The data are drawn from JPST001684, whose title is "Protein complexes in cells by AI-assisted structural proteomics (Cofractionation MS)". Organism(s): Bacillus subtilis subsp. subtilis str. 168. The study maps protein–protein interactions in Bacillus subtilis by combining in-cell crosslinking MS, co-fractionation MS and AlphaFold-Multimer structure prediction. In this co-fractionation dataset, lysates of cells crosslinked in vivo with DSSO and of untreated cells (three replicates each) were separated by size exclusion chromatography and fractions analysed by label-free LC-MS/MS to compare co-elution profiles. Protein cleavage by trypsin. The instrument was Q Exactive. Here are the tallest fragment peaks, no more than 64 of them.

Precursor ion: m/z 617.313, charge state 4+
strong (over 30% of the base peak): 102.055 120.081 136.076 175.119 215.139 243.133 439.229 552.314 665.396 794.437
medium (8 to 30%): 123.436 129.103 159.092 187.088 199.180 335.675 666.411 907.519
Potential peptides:
#1 DSKEHGFNPTEFAVLELLYTR, probability 0.90
Elemental formula: C112H168N28O35; Calculated monoisotopic mass: 2465.2227 Da; Share of listed intensity explained: 86%; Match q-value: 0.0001; Source protein: Uncharacterized HTH-type transcriptional regulator YkoM (ykoM, O34949); Species: Bacillus subtilis; Measured neutral mass: 2465.223 Da; Residues whose order the peaks leave open: D1-V14, Y19-T20
Assignments: y1 +R at 175.119; y3 +YT at 439.229; y4 +L at 552.314; y5 +L at 665.396; y6 +E at 794.437; y7 +L at 907.519; internal-LE-CO at 215.139; internal-LE at 243.133; imm(E) at 102.055; imm(F) at 120.081; imm(Y) at 136.076